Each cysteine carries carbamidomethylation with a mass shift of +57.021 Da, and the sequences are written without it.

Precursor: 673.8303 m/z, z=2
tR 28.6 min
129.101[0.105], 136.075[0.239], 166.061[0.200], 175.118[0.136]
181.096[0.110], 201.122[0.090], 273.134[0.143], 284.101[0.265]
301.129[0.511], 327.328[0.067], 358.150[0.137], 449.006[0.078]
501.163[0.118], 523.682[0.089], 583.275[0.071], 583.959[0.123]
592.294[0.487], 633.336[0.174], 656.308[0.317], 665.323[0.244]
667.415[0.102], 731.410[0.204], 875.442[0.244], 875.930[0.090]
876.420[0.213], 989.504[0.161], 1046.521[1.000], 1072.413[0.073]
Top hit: YHGIEVCELAR (confidence 99%)
Bond coverage: 5 of 10; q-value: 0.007; Order not shown by the fragments: E5-A10
Explained peaks:
  1046.521 y9
  301.129 b2
  592.294 y10 2+
  136.075 Y immonium
  876.420 y7
  989.504 y8
  273.134 a2
  358.150 b3
  175.118 y1

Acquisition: Digestion was done with trypsin. Spectra were acquired by HCD fragmentation; the instrument was Orbitrap Exploris 480.